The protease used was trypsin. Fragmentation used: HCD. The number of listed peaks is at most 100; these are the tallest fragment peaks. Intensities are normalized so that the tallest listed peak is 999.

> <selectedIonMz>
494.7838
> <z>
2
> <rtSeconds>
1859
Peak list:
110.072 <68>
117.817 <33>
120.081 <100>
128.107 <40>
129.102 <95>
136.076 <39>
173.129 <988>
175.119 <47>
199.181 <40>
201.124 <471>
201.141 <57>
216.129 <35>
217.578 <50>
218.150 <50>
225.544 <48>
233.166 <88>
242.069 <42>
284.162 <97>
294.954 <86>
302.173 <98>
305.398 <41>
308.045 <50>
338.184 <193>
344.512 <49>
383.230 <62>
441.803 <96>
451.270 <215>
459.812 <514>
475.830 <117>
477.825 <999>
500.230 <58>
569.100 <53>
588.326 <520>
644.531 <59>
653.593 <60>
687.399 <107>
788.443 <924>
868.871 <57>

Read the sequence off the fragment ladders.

For the precursor at m/z 494.7838 in charge state 2+, the neutral mass is 987.553 Da.

y series, C-terminal end first, starting from the mass of water plus a proton (19.018):
y1 175.119: +156.101 = R
y2 338.184: +163.065 = Y
y3 451.270: +113.086 = L/I
y4 588.326: +137.056 = H
y5 687.399: +99.073 = V
y6 788.443: +101.044 = T
Difference between MH+ and the last y ion: 200.12 = a gap consistent with L/I + S, or T + V

The b-ion series, read from the N-terminus, with a start of 1.007 (one proton):
b2 201.124: +200.117 = a gap consistent with L/I + S, or T + V
b3 302.173: +101.049 = T

Putting the steps together: [200.117 Da]TVHLYR. This is not a full sequence. L stands for leucine or isoleucine, which have the same mass.

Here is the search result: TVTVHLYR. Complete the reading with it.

TV weighs 200.116, for the gap of 200.117.
Whole peptide: calculated 987.550 Da, measured 987.553.

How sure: almost certain, 99%
Annotation: H immonium at 110.07; Y immonium at 136.08; a2 at 173.13; y1 at 175.12; b2 at 201.12; b3-H2O at 284.16; b3 at 302.17; y2 at 338.18; b4-H2O at 383.23; y3 at 451.27; y4 at 588.33; y5 at 687.40; y6 at 788.44